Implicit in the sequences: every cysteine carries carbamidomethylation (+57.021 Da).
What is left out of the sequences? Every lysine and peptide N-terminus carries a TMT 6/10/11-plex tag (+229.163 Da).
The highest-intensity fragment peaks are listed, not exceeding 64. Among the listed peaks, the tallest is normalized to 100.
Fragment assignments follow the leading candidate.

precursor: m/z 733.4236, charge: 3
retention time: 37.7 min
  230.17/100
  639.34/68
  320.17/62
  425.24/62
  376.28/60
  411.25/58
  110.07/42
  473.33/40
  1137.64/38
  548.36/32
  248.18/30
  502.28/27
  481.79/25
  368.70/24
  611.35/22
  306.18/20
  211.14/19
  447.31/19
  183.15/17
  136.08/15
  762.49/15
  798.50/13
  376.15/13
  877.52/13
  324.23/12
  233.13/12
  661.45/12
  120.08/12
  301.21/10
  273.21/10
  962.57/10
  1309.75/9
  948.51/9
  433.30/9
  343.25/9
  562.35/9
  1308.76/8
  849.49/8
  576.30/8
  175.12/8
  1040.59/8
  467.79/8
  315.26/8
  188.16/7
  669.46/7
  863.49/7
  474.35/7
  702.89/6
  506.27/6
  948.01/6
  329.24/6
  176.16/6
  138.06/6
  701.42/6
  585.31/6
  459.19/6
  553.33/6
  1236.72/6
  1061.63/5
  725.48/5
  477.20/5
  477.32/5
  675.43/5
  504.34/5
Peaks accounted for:
- 376.28: y1
- 447.31: y2
- 548.36: y3
- 661.45: y4
- 762.49: y5
- 877.52: y6
- 1040.59: y7
- 1137.64: y8
- 502.28: b4
- 639.34: b5
- 320.17: b5^2
- 368.70: b6^2
- 849.49: b7
- 425.24: b7^2
- 962.57: b8
- 481.79: b8^2
- 1061.63: b9
- 611.35: a5
- 183.15: int(PL-CO)
- 211.14: int(PL)
- 324.23: int(PLL)
- 376.15: int(PYD)
- 477.20: int(PYDT)
- 110.07: imm(H)
- 136.08: imm(Y)
- 230.17: cleaved tag
Top hit: GGGTHPLLVPYDTLTAK
Certainty: 0.99
Explained intensity: 64%
Bond coverage: 13 of 16
From protein: Ryanodine receptor 1 (RYR1, P21817)
Species: Homo sapiens
Neutral mass: 2197.249 Da

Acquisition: Species of origin: Homo sapiens. The sample: run type: fraction series; material: synovial tissue; mixed groups: rheumatoid arthritis pools and osteoarthritis pools; extract: high pH reversed-phase peptide fraction. Peptides were produced with trypsin as the protease. Which instrument and fragmentation? Q Exactive and HCD.